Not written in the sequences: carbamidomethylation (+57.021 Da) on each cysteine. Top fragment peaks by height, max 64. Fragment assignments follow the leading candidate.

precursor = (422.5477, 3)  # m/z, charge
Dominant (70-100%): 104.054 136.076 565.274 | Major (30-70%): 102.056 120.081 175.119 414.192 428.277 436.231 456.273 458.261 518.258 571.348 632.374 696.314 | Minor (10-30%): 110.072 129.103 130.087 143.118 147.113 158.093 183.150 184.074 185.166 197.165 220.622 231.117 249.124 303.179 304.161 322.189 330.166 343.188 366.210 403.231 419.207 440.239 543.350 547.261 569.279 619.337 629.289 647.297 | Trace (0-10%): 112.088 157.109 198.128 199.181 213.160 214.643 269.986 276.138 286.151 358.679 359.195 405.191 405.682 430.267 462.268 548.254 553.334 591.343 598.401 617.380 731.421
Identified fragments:
- y(1), 175.119
- y(2), 304.161
- y(3), 403.231
- y(4), 518.258
- y(5), 647.297
- y(6)++, 405.682
- b(2), 343.188
- b(3), 456.273
- b(4), 619.337
- y(1)-H2O, 157.109
- y(1)-NH3, 158.093
- y(2)-H2O, 286.151
- y(5)-H2O, 629.289
- a(3), 428.277
- a(4), 591.343
- imm E, 102.056
- imm R-NH3, 112.088
- imm Y, 136.076
Suggested sequence: RWIYEDVER [very high]
PTMs: none
Elemental formula: C57H84N16O17
Theoretical neutral mass: 1264.6200 Da
Precursor error: +1.0 ppm
Bond coverage: 7 of 8
Measured neutral mass: 1264.621 Da
Stretches of unproven order: R1-W2
Likely co-fragmented peptide: KTEVLMENFR/3 at m/z 422.89, with y(2) 322.189, b(3) 359.195, y(3) 436.231, b(4) 458.261, y(4) 565.274, b(5) 571.348, y(5) 696.314

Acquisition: The sample originates from Homo sapiens. The sample: treatment: vehicle (DMSO); time: 7 h; method: label-free. Proteins were cut into peptides with trypsin. The experiment used HCD for fragmentation.